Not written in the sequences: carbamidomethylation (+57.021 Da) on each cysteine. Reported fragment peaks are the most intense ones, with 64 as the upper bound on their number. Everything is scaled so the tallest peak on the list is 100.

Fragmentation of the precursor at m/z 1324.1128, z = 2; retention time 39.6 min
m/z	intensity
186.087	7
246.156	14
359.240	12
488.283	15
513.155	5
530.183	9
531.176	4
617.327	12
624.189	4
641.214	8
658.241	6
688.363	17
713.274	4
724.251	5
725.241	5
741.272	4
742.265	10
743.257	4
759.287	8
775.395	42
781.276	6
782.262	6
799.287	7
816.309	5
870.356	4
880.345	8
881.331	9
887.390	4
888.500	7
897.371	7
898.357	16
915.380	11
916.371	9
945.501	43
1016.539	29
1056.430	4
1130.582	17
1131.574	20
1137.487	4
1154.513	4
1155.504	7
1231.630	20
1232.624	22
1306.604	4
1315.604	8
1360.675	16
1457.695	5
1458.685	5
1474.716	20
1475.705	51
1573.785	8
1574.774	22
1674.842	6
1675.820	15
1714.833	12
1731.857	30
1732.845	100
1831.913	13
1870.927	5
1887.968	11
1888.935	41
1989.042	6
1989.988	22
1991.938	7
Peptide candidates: {"NADNDQTGVGTVN(deam)ETNAGLSAEELAR": "95%"}
Modifications: deamidation on N13 | Molecular formula: C105H171N33O47 | Monoisotopic mass: 2646.2005 Da | Mass error: +4.0 ppm | Organism: Photorhabdus laumondii | Measured neutral mass: 2646.211 Da
Annotated peaks:
mz,ion
246.16,y2
359.24,y3
488.28,y4
617.33,y5
688.36,y6
775.40,y7
945.50,y9
1016.54,y10
1130.58,y11
1231.63,y12
1360.68,y13
1475.71,y14
1574.77,y15
1675.82,y16
1732.85,y17
1831.91,y18
1888.94,y19
1989.99,y20
186.09,b2
530.18,b5
658.24,b6
759.29,b7
816.31,b8
915.38,b9
1457.70,y14-H2O
1458.69,y14-NH3
1714.83,y17-H2O
1870.93,y19-H2O
513.16,b5-NH3
641.21,b6-NH3
742.27,b7-NH3
799.29,b8-NH3
897.37,b9-H2O
898.36,b9-NH3
1056.43,b11-NH3
1154.51,b12-H2O
1155.50,b12-NH3
887.39,a9
1315.60,precursor-NH3²⁺
743.26,b7-NH3+i
916.37,b9+i
1131.57,y11+i
1232.62,y12+i

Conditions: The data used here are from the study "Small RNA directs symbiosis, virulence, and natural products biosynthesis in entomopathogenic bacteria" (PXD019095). Organism(s): Photorhabdus laumondii. Protein digestion was performed with trypsin. Which instrument? Q Exactive.